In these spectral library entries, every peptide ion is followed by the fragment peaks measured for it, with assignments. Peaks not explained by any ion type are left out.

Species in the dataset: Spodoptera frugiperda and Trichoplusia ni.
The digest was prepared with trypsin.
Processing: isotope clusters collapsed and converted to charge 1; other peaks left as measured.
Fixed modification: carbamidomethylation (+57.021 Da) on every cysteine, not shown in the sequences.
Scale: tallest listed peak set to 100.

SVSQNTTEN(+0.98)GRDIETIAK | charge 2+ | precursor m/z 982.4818
129.102 30 y1-H2O+
130.086 17 y1-NH3+
147.113 83 y1+
159.113 77 a2+
187.108 47 b2+
216.099 47 internal-SQ
218.150 100 y2+
331.236 20 y3+
432.281 50 y4+
781.878 14 y14++
889.416 17 y16++
1002.560 74 y9+
1117.576 18 y10+
1246.609 20 y11+
1290.555 23 b12+
1448.709 19 y13+
1532.694 78 b14+
1562.772 48 y14+
1633.731 20 b15+
Estimated confidence: 0.99

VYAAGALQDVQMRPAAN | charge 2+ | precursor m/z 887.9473
136.076 26 Imm-Y
200.102 11 internal-AAG
235.107 7 internal-YA
235.144 42 a2+
242.152 5 internal-LQ
263.139 56 b2+
271.141 14 internal-AAGA
313.188 6 internal-ALQ
334.176 42 b3+
370.208 6 internal-GALQ
372.189 13 y4+
462.237 6 b5+
505.280 12 a6+
528.290 20 y5+
533.273 15 b6+
659.330 19 y6+
770.368 13 y7-NH3+
787.390 45 y7+
869.428 16 y8-NH3+
1001.487 53 y9+
1112.513 44 y10-NH3+
1129.543 96 y10+
1225.602 6 y11-NH3+
1242.629 100 y11+
1313.676 17 y12+
1353.663 28 y13-NH3+
1370.694 49 y13+
1403.717 7 b13+
1441.716 24 y14+
1512.762 43 y15+
Estimated confidence: 0.99